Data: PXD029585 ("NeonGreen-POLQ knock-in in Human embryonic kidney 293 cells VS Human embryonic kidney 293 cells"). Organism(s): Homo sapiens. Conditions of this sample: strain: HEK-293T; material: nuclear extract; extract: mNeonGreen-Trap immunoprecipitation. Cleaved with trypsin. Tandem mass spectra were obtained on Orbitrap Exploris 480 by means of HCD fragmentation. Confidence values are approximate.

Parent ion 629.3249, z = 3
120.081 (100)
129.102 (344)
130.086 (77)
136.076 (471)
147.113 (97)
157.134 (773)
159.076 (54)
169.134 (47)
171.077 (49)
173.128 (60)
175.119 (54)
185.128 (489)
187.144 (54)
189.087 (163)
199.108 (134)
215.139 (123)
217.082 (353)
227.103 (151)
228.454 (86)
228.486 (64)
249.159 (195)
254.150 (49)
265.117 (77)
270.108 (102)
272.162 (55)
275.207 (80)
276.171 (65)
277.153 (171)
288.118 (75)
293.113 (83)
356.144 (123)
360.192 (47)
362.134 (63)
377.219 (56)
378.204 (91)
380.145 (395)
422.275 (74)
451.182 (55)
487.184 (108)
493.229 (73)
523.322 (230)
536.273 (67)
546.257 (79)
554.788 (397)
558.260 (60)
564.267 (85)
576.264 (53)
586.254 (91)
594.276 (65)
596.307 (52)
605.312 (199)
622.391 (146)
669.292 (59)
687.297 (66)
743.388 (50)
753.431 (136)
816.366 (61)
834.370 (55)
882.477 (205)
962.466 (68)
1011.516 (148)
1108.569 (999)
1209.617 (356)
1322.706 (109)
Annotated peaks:
- 147.113: y1
- 275.207: y2
- 422.275: y3
- 523.322: y4
- 622.391: y5
- 753.431: y6
- 377.219: y6^2
- 882.477: y7
- 1011.516: y8
- 1108.569: y9
- 554.788: y9^2
- 1209.617: y10
- 605.312: y10^2
- 1322.706: y11
- 743.388: y12^2
- 185.128: b2
- 272.162: b3
- 564.267: b5
- 129.102: y1-18
- 130.086: y1-17
- 596.307: y10-18^2
- 254.150: b3-18
- 546.257: b5-18
- 157.134: a2
- 536.273: a5
- 159.076: AS internal
- 187.144: LT-28 internal
- 189.087: SE-28 internal
- 199.108: TP internal
- 215.139: LT internal
- 217.082: SE internal
- 227.103: PE internal
- 249.159: YL-28 internal
- 265.117: EY-28 internal
- 270.108: ASE-18 internal
- 276.171: FK internal
- 277.153: YL internal
- 288.118: ASE internal
- 293.113: EY internal
- 356.144: PEE internal
- 360.192: YLT-18 internal
- 362.134: SEY-18 internal
- 378.204: YLT internal
- 380.145: SEY internal
- 451.182: ASEY internal
- 487.184: PEEM internal
- 493.229: SEYL internal
- 586.254: PEEMV internal
- 687.297: PEEMVT internal
- 120.081: F immonium
- 136.076: Y immonium
Candidate sequences:
1) LASEYLTPEEMVTFKK (0.99)
Modifications: none
Formula: C86H136N18O27S
Calculated monoisotopic mass: 1884.9543 Da
Precursor error: -0.8 ppm
Explained intensity: 92%
Bond coverage: 14 of 15
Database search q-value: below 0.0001
Taxon: Homo sapiens
Neutral mass: 1884.953 Da
Order not shown by the fragments: L1-A2